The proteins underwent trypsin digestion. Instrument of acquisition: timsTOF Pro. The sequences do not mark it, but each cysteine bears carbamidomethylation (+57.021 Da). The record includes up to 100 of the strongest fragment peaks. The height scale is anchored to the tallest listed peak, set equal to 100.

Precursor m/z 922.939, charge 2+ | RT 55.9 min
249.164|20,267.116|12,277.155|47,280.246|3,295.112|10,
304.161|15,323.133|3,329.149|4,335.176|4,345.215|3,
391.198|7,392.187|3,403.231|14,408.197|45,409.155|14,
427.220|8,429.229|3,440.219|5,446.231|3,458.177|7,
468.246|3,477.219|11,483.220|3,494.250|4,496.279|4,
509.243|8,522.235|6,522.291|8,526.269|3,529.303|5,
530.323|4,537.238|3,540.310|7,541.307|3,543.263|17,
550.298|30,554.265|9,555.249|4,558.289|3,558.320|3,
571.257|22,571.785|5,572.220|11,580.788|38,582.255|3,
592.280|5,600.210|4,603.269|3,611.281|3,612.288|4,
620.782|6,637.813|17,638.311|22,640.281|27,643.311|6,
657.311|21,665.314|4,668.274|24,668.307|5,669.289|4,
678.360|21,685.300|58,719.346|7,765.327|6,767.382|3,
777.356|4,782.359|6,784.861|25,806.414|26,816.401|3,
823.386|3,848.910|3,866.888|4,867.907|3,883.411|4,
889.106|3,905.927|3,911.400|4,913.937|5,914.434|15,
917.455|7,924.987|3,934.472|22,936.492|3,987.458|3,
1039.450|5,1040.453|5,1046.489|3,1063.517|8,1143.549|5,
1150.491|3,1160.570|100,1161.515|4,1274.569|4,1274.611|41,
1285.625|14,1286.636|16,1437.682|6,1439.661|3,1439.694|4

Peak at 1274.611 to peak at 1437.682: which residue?
Gap: 163.071 | Match: tyrosine (Y) | Residue mass: 163.063

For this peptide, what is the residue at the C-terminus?
Arginine (R).

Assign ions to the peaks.
304.161 y2 +ER | 403.231 y3 +V | 550.298 y4 +F | 678.360 y5 +Q | 806.414 y6 +Q | 934.472 y7 +Q | 1063.517 y8 +E | 1160.570 y9 +P | 580.788 y9++ | 1274.611 y10 +N | 637.813 y10++ | 1437.682 y11 +Y | 719.346 y11++ | 784.861 y12++ +M | 277.155 b2 +LY | 408.197 b3 +M | 571.257 b4 +Y | 685.300 b5 +N | 782.359 b6 +P | 911.400 b7 +E | 1039.450 b8 +Q | 917.455 y7-NH3 | 1046.489 y8-NH3 | 1143.549 y9-NH3 | 571.785 y9-H2O++ | 668.274 b5-NH3 | 765.327 b6-NH3 | 1150.491 b9-NH3 | 249.164 a2 | 543.263 a4 | 657.311 a5 | 913.937 p-H2O++ | 914.434 p-NH3++ | 267.116 internal YM-CO | 295.112 internal YM | 409.155 internal MYN | 458.177 internal YMY | 483.220 internal PEQQ | 572.220 internal YMYN | 611.281 internal PEQQQ | 638.311 y10++ isotope | 1040.453 b8 isotope

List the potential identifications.
LYMYNPEQQQFVER (prob. 0.99)